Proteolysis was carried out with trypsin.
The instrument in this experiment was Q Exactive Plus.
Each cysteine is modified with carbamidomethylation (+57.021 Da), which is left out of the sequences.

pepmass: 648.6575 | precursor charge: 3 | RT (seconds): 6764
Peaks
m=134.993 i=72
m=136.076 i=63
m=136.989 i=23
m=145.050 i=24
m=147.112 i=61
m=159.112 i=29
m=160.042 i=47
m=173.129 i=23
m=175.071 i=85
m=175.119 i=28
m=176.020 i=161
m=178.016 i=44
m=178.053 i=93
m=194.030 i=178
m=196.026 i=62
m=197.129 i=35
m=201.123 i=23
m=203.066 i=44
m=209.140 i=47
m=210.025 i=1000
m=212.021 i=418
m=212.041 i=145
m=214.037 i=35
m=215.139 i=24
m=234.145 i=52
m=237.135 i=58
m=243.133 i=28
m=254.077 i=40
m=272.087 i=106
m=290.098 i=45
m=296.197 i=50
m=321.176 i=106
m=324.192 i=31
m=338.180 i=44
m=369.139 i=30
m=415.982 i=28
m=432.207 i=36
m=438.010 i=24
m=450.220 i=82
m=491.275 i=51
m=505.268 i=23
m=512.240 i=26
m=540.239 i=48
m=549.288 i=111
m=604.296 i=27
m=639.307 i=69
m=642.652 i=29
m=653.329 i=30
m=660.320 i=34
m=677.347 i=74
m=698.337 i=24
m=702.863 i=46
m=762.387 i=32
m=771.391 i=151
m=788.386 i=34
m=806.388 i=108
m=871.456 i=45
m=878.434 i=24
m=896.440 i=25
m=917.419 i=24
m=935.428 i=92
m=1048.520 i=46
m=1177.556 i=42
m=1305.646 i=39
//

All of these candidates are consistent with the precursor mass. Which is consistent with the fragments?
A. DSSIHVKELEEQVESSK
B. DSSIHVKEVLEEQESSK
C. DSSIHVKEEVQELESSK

Candidate A: DSSIHVKELEEQVESSK. The b and y ion matches total 22 for A, 16 for B and 16 for C.

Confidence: near certain, 99%
Identified fragments:
  147.11 y1
  175.07 a2
  203.07 b2
  234.15 y2
  272.09 b3-H2O
  290.10 b3
  321.18 y3
  338.18 internal SIH
  432.21 y4-H2O
  450.22 y4
  505.27 b9(2+)
  540.24 b5
  549.29 y5
  639.31 b6
  642.65 p-H2O(3+)
  653.33 y11(2+)
  660.32 y6-NH3
  677.35 y6
  698.34 b12(2+)
  702.86 y12(2+)
  762.39 y13-H2O(2+)
  771.39 y13(2+)
  788.39 y7-H2O
  806.39 y7
  871.46 y15(2+)
  878.43 b8-H2O
  896.44 b8
  917.42 y8-H2O
  935.43 y8
  1048.52 y9
  1177.56 y10
  1305.65 y11